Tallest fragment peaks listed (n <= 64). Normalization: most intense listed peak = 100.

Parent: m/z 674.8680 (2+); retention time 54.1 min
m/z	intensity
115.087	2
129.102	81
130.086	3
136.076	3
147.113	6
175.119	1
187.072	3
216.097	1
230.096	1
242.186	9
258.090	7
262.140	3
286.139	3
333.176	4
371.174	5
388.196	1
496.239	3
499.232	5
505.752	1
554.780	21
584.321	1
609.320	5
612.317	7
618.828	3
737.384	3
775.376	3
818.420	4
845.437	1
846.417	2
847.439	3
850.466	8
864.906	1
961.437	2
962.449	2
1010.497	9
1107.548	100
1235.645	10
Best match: LKPC(+57.02)LQLYADK 99%
Modifications: carbamidomethylation on C4
Molecular formula: C61H101N15O17S
Calculated monoisotopic mass: 1347.7221 Da
Matched intensity: 85%
Order not shown by the fragments: none
Explained peaks:
y1-H2O 129.102
y1-NH3 130.086
Y immonium 136.076
y1 147.113
AD internal 187.072
PC(+57.02)-CO internal 230.096
b2 242.186
PC(+57.02) internal 258.090
y2 262.140
y3 333.176
PC(+57.02)L internal 371.174
y4 496.239
PC(+57.02)LQ internal 499.232
y8++ 505.752
y5 609.320
PC(+57.02)LQL internal 612.317
y6 737.384
PC(+57.02)LQLY internal 775.376
y7 850.466
y8 1010.497
y9 1107.548
y10 1235.645

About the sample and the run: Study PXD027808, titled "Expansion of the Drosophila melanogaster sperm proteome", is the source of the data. The sample was taken from Drosophila melanogaster. Experimental condition: strain: w1118; material: sperm from seminal vesicles; time: 7 days old; medium: cornmeal medium. The peptides result from digestion with trypsin. Mass spectrometer: Q Exactive.